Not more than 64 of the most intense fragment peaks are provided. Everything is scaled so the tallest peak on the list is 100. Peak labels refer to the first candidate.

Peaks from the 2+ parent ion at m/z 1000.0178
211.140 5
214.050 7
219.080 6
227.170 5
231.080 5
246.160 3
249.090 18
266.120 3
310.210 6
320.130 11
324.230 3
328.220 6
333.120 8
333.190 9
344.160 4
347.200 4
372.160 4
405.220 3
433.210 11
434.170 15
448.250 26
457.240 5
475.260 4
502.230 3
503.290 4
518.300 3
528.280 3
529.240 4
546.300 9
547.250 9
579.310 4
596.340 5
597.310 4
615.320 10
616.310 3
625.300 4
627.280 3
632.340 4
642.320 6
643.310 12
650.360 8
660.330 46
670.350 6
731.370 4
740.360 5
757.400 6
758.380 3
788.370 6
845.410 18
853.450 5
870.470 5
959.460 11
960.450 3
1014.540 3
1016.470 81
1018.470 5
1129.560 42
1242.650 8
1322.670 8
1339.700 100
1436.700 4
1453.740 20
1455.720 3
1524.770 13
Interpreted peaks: b14+ 1339.70, y11+ 1016.47, b6+ 660.33, y12+ 1129.56, y4+ 448.25, y15+ 1453.74, y9+ 845.41, internal-TM[Oxidation] 249.09, internal-TM[Oxidation]AN 434.17, y16+ 1524.77, b6-NH3+ 643.31, y10+ 959.46, internal-LTM[Oxidation]A 433.21, b5+ 546.30, internal-M[Oxidation]AN 333.12, b14-NH3+ 1322.67, y13+ 1242.65, b3-H2O+ 310.21, y14++ 670.35, b7+ 757.40, b6-H2O+ 642.32, b3+ 328.22, internal-M[Oxidation]A 219.08, internal-TM[Oxidation]-H2O 231.08, b7-NH3+ 740.36, b6-CH4SO+ 596.34, b4-H2O+ 457.24, b8-NH3+ 853.45, b8+ 870.47, b4+ 475.26, a6+ 632.34, y15-NH3+ 1436.70, y7+ 731.37, y3+ 347.20, a5+ 518.30, y2+ 246.16, b5-H2O+ 528.28, internal-PII 324.23
ID: ILTM[Oxidation]ANPIIGNGGAPDTTAR
Confidence: secure
Modified residues: oxidation on M4
Elemental formula: C84H143N25O29S
Calculated mass: 1998.0204 Da
Mass error: +0.3 ppm
Cleavages seen: 14 of 19
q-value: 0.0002
From protein: Carbamoyl-phosphate synthase [ammonia], mitochondrial (Cps1, P07756)
Protein positions: 93-112
Cleavage: one end was not made by the enzyme
Order not shown by the fragments: I1-T3, P15-D16, A19-R20

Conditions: Sample organism: Rattus norvegicus. Digestion was done with trypsin. What were the spectra measured on? Q Exactive HF-X.